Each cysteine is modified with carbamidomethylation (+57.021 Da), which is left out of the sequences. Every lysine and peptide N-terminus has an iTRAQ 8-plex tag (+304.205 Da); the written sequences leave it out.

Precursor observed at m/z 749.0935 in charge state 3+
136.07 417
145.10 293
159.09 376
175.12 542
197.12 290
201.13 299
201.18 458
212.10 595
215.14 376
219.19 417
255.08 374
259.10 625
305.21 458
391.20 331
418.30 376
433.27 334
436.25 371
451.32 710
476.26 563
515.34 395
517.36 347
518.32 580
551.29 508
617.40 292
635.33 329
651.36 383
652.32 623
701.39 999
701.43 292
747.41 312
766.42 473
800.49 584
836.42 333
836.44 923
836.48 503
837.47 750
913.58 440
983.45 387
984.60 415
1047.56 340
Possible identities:
1. MN[+0.9840]TIAPNLTALVGELVGAR (65%)
Ions assigned:
y1 +R: 175.12
y7: 701.39
y10 +ALV: 984.60
b1 +M: 436.25
b3 +N[+0.9840]T: 652.32
b5 +IA: 836.44
b7 +PN: 1047.56
b4-H2O: 747.41
whole tag: 305.21

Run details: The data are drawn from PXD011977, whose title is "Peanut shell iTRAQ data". Species sampled: Arachis hypogaea. Conditions of this sample: run type: fraction series; material: shell; extract: high-pH reversed-phase peptide fraction; itraq channels: mixed treatment conditions. The digesting enzyme was trypsin. Source instrument: TripleTOF 5600.